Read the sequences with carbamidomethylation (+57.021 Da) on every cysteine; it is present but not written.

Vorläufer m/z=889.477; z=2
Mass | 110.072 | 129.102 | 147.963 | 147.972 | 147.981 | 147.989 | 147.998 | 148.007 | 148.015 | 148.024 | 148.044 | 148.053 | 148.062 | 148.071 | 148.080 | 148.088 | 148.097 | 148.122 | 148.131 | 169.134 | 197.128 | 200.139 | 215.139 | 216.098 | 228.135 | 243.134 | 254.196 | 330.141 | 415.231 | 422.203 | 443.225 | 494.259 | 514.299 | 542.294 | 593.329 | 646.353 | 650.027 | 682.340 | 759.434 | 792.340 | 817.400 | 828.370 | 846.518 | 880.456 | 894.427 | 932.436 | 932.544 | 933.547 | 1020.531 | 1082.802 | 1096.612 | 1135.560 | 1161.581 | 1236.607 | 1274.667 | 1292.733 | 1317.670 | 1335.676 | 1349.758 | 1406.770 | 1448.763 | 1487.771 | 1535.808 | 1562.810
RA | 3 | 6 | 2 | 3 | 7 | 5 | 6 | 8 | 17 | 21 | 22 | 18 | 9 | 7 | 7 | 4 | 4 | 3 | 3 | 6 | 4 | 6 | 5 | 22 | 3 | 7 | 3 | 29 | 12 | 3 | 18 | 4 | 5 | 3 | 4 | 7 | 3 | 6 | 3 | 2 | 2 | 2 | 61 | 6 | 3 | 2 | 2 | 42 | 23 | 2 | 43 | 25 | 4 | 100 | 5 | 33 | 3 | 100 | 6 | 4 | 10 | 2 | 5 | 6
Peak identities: y2 +VK[Label:13C(6)15N(2)] (254.20), y8 (846.52), y9 +S (933.55), y10 +Y (1096.61), y12 +PV (1292.73), y13 +G (1349.76), y14 +G (1406.77), y15 +E (1535.81), b2 +LE (243.13), b7 (682.34), b9 +YS (932.44), a2 (215.14), int PPAEV (494.26), int PPAEVV (593.33)
Proposed peptide: LEEGGPVYSPPAEVVVK[Label:13C(6)15N(2)]
Confidence in the match: firm
Monoisotopic mass: 1776.9389 Da
Cleavages seen: 8 of 16
Protein: Mitochondrial proton/calcium exchanger protein (LETM1, O95202)
Location: 134-150
Measured neutral mass: 1776.939 Da
Residues the ladder does not order: L1-E2, P6-V7, P10-V15, V16-K17

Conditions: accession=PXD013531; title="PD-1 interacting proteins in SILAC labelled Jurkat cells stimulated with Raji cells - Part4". Organism of origin: Homo sapiens. For digestion, trypsin was used. Data acquired on Orbitrap Fusion Lumos. These are deconvoluted peaks, so an ion of higher charge, the precursor included, can appear at its 1+ m/z.